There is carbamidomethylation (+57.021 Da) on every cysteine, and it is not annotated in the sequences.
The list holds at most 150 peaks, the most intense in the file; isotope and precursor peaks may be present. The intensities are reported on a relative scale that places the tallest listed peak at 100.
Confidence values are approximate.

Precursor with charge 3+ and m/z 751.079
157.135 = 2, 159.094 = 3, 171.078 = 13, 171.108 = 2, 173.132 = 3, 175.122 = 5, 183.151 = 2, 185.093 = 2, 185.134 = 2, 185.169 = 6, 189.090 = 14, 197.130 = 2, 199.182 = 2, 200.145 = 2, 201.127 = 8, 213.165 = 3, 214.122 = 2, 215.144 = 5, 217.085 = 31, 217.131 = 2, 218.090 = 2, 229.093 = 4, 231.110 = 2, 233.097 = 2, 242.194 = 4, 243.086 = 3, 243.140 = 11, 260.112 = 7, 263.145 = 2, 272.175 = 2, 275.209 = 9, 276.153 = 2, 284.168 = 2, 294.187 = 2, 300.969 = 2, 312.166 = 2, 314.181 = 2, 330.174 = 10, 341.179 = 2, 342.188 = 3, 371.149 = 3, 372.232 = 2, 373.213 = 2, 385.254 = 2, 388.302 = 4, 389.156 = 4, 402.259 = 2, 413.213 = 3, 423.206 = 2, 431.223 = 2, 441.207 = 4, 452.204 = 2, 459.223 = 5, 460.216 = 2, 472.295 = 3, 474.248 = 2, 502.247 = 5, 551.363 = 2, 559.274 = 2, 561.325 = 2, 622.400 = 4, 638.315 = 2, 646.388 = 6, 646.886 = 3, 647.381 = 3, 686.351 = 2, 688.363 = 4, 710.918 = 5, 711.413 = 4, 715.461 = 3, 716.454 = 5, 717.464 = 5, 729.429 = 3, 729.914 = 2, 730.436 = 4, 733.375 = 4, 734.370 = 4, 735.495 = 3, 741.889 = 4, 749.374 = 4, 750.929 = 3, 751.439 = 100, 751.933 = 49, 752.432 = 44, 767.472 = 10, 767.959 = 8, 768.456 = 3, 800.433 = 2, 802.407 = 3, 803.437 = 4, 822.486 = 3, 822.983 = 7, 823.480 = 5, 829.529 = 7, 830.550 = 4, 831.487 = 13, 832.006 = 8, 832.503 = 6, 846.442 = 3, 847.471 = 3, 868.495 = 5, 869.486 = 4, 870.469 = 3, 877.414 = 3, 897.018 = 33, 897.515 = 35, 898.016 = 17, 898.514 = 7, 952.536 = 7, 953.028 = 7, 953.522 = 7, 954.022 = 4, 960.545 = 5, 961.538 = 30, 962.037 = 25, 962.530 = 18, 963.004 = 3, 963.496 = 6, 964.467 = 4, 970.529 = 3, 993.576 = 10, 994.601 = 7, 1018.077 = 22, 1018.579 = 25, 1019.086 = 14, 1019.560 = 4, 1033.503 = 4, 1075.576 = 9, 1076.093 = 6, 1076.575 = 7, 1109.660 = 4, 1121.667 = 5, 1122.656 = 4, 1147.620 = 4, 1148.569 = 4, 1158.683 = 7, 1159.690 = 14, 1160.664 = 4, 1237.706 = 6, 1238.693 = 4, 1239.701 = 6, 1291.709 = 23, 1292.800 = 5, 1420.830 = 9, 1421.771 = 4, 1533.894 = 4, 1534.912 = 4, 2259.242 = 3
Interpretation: TDLEMQIEGLKEELAYLKK - 0.99
PTMs: none; Explained intensity: 40%; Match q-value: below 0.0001; Source protein: Keratin, type I cytoskeletal 19 (KRT19, P08727); Protein positions: 198-216; Organism: Homo sapiens; Measured neutral mass: 2250.215 Da; Residues whose order the peaks leave open: G9-L10
Fragment ions: 189.090 = a2; 217.085 = b2; 218.090 = b2 isotope; 275.209 = y2; 330.174 = b3; 388.302 = y3; 389.156 = EMQ internal; 441.207 = b4-H2O; 459.223 = b4; 551.363 = y4; 561.325 = y9++; 622.400 = y5; 646.388 = y11++; 646.886 = y11++ isotope; 710.918 = y12++; 735.495 = y6; 767.472 = y13++; 822.486 = y14-H2O++; 822.983 = y14-NH3++; 823.480 = y14-NH3++ isotope; 831.487 = y14++; 897.018 = y15++; 897.515 = y15++ isotope; 898.016 = y15++ 2nd isotope; 898.514 = y15++ 3rd isotope; 952.536 = y16-H2O++; 961.538 = y16++; 962.037 = y16++ isotope; 962.530 = y16++ 2nd isotope; 993.576 = y8; 1018.077 = y17++; 1018.579 = y17++ isotope; 1019.086 = y17++ 2nd isotope; 1075.576 = y18++; 1121.667 = y9; 1420.830 = y12; 1533.894 = y13

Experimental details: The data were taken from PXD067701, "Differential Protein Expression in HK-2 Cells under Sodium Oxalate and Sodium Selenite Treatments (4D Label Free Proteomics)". The sample under study is from Homo sapiens. Recorded for this sample: strain: HK-2; material: cells. Peptides were generated by digestion with trypsin. Setup: Q Exactive, HCD.